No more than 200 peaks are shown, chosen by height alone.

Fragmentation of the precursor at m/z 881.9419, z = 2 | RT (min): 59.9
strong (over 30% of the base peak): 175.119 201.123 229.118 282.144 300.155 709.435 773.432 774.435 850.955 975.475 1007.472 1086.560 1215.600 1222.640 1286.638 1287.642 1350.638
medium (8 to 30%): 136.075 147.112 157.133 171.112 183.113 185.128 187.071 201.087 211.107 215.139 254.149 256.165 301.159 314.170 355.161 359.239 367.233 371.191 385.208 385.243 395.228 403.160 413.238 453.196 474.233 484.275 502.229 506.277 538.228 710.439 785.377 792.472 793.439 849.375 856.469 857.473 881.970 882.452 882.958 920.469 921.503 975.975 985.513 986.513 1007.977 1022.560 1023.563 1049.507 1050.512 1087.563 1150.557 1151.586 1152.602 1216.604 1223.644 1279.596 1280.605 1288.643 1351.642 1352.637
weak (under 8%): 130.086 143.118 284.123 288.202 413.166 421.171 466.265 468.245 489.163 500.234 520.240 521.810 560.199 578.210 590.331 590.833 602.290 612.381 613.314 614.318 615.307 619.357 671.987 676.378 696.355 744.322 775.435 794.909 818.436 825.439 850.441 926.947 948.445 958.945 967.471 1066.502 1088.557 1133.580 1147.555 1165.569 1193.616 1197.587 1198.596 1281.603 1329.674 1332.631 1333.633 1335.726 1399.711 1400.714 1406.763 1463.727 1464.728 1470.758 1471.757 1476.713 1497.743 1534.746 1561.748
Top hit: EVAIAETEM[Oxidation]PGLM[Oxidation]ALR
Chance of being right: 0.99
Modified residues: oxidation on M9 and oxidation on M13; Monoisotopic mass: 1761.8641 Da; Mass error: +2.9 ppm; Share of listed intensity explained: 59%; Cleavages seen: 14 of 15; Observed mass: 1761.869 Da; Order not shown by the fragments: E1-V2
Annotation:
y1	175.12
a2	201.12
b2-H2O	211.11
b2	229.12
internal AIA	256.17
b3-H2O	282.14
y2	288.20
b3	300.16
b3 isotope	301.16
internal IAE	314.17
y3	359.24
internal AIAE	385.21
a4	385.24
b4-H2O	395.23
b4	413.24
b5-H2O	466.27
b5	484.28
y4	506.28
y6-CH4SO	612.38
b6	613.31
y5	619.36
y6	676.38
b7-H2O	696.36
y7-CH4SO	709.44
y7-CH4SO isotope	710.44
y7	773.43
y7 isotope	774.44
y7 2nd isotope	775.44
y8-CH4SO	856.47
y8-CH4SO isotope	857.47
y8	920.47
y9-CH4SO	985.51
y9-CH4SO isotope	986.51
y9	1049.51
y9 isotope	1050.51
y10-CH4SO	1086.56
y10-CH4SO isotope	1087.56
y10-CH4SO 2nd isotope	1088.56
y10	1150.56
y11-CH4SO	1215.60
y11-CH4SO isotope	1216.60
y11	1279.60
y11 isotope	1280.61
y11 2nd isotope	1281.60
y12-CH4SO	1286.64
y12-CH4SO isotope	1287.64
y12-CH4SO 2nd isotope	1288.64
y12-H2O	1332.63
y12-H2O isotope	1333.63
y12	1350.64
y12 isotope	1351.64
y12 2nd isotope	1352.64
y13	1463.73
y13 isotope	1464.73
y14-CH4SO	1470.76
y14-CH4SO isotope	1471.76
y14	1534.75

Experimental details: Digestion of the proteins employed trypsin. Instrument | Q Exactive.